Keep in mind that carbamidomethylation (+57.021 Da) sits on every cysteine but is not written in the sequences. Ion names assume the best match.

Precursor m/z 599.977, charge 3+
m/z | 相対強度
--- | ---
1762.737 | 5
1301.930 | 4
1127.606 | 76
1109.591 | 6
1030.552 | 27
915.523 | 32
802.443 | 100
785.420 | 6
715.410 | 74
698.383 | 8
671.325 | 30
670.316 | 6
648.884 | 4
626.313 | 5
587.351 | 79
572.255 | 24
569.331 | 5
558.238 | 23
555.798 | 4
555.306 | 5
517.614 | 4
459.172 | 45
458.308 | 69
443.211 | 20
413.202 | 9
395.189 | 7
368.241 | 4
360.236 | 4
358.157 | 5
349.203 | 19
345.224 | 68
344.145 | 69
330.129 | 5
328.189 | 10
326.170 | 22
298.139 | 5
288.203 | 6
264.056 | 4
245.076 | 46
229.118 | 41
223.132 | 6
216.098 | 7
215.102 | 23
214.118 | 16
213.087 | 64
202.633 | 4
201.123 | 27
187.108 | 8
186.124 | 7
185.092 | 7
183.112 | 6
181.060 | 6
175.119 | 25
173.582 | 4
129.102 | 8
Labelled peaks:
* 175.119 = y1+ +R
* 288.203 = y2+ +I
* 345.224 = y3+ +G
* 458.308 = y4+ +L
* 587.351 = y5+ +E
* 715.410 = y6+ +Q
* 802.443 = y7+ +S
* 915.523 = y8+ +L
* 1030.552 = y9+ +D
* 1127.606 = y10+ +P
* 229.118 = b2+ +ID
* 328.189 = b3+ +V
* 443.211 = b4+ +D
* 572.255 = b5+ +E
* 671.325 = b6+ +V
* 698.383 = y6-NH3+
* 349.203 = y6-H2O++
* 1109.591 = y10-H2O+
* 555.306 = y10-H2O++
* 555.798 = y10-NH3++
* 201.123 = a2+
* 185.092 = int. PD-CO
* 187.108 = int. DV-CO
* 213.087 = int. PD
* 215.102 = int. DV
* 216.098 = int. SQ
* 245.076 = int. DE
* 326.170 = int. EVP
* 330.129 = int. DVD
* 344.145 = int. VDE
* 413.202 = int. PDLS
* 459.172 = int. DVDE
Top candidate: IDVDEVPDLSQELGIR
Probability: 99%
Explained intensity: 88%; Cleavages seen: 14 of 15; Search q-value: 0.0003; Organism: Verticillium dahliae

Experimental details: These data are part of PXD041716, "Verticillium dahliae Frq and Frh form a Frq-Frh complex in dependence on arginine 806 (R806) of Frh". The sample originates from Verticillium dahliae JR2. Sample conditions: strain: JR2; material: mycelium; medium: simulated xylem medium; time: 2 days; extract: GFP pull-down eluate. Proteolytic enzyme: trypsin. These spectra were measured on Q Exactive HF. The peak lists were processed by MaxQuant, which moves fragments of known charge to their 1+ m/z.